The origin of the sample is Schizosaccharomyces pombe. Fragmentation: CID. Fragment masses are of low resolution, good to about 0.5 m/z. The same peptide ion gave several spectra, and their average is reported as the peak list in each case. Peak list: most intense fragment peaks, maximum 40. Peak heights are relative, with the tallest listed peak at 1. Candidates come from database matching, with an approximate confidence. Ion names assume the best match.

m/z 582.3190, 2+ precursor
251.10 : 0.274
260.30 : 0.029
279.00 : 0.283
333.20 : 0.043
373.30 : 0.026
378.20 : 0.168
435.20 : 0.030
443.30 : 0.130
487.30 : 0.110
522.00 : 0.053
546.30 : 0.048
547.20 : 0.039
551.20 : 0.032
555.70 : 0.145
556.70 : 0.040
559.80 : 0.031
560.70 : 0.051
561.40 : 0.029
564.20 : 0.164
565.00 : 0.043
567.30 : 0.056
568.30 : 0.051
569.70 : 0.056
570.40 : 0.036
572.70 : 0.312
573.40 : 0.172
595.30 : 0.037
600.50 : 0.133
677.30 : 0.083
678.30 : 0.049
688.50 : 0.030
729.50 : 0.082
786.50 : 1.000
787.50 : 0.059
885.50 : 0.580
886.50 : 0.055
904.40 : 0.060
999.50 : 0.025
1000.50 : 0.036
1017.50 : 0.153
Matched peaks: 251.10 a2, 260.30 y2, 279.00 b2, 373.30 y3, 378.20 b3, 435.20 b4, 443.30 y8 2+, 487.30 y4, 546.30 b5-H2O, 564.20 b5, 573.40 prec-H2O 2+, 600.50 y5, 677.30 b6, 729.50 y6, 786.50 y7, 787.50 y7 isotope, 885.50 y8, 904.40 b8, 999.50 b9-H2O, 1000.50 b9-NH3, 1017.50 b9
Proposed peptide: DYVGELNLLK (high)
Mods: none | Chemical formula: C53H86N12O17 | Theoretical neutral mass: 1162.6234 Da | Matched intensity: 75% | Bond coverage: 8 of 9 | Protein: Uncharacterized J domain-containing protein C3E7.11c (SPBC3E7.11c, O59731) | Taxon: Schizosaccharomyces pombe | Order not shown by the fragments: D1-Y2